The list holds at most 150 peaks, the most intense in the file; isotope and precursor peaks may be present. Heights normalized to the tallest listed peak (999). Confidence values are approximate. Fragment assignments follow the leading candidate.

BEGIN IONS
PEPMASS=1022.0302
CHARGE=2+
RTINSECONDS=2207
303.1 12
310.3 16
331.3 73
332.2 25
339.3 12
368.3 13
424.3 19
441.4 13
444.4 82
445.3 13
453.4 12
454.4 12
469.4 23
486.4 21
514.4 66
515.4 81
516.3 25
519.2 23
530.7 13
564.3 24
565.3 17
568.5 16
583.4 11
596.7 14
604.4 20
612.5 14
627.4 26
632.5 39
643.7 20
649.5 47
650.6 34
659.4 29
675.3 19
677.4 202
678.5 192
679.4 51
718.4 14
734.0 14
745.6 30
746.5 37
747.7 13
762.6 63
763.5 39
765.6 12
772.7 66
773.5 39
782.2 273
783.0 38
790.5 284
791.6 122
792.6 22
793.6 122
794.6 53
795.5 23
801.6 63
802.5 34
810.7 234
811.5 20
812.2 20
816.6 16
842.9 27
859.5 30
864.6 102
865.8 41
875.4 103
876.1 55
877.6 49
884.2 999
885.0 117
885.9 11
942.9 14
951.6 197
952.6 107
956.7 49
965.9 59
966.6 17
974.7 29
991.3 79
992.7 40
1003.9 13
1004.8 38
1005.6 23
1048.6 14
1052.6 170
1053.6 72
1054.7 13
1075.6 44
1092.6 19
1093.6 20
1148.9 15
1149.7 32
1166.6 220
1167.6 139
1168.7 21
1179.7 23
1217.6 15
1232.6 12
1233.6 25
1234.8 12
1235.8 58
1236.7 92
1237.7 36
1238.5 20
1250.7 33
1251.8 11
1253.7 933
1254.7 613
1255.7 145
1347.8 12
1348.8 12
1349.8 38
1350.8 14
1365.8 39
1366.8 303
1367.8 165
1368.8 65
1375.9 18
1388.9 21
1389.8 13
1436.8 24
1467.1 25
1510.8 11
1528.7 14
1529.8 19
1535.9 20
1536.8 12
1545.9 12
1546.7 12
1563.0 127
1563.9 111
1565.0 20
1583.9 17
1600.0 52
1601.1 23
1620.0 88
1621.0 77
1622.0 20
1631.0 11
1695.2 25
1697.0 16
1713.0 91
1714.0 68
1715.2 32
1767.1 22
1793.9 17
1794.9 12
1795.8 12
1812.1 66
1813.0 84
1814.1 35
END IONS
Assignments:
- 331.3: y3
- 444.4: y4
- 515.4: y5
- 678.5: y6
- 793.6: y7
- 864.6: y8
- 951.6: y9
- 1052.6: y10
- 1166.6: y11
- 1253.7: y12
- 627.4: y12^2+
- 1366.8: y13
- 1563.0: y15
- 782.2: y15^2+
- 1620.0: y16
- 810.7: y16^2+
- 884.2: y17^2+
- 677.4: b6
- 790.5: b7
- 877.6: b8
- 1179.7: b11
- 1250.7: b12
- 1365.8: b13
- 1600.0: b15
- 1713.0: b16
- 1812.1: b17
- 1149.7: y11-NH3
- 1235.8: y12-H2O
- 1236.7: y12-NH3
- 1349.8: y13-NH3
- 659.4: b6-H2O
- 859.5: b8-H2O
- 1075.6: b10-NH3
- 1233.6: b12-NH3
- 649.5: a6
- 762.6: a7
- 445.3: y4 M+1
- 516.3: y5 M+1
- 679.4: y6 M+1
- 791.6: b7 M+1
- 794.6: y7 M+1
- 865.8: y8 M+1
- 952.6: y9 M+1
- 1053.6: y10 M+1
- 1167.6: y11 M+1
- 1234.8: b12-NH3 M+1
- 1237.7: y12-NH3 M+1
- 1251.8: b12 M+1
- 1254.7: y12 M+1
- 1350.8: y13-NH3 M+1
- 1367.8: y13 M+1
- 1563.9: y15 M+1
- 1601.1: b15 M+1
- 1621.0: y16 M+1
- 1714.0: b16 M+1
- 1813.0: b17 M+1
Peptide candidates:
* IYFGPVISNTSADYAIVGR 99%
Chemical formula: C94H143N23O28; Calculated monoisotopic mass: 2042.0473 Da; Bond coverage: 15 of 18; Protein: UPF0182 protein Rv3193c (Rv3193c, P9WFL3); Residues whose order the peaks leave open: I1-Y2, P5-V6, G18-R19

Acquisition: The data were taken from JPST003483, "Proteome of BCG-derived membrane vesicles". Species sampled: Mycobacterium tuberculosis variant bovis BCG. Experimental condition: strain: BCG; material: membrane vesicles; extract: SDS-PAGE in-gel tryptic digest. Protein digestion was performed with trypsin. The mass spectrometer used for acquisition was LTQ Orbitrap Velos Pro. The fragment scans are low resolution (about ±0.5 m/z).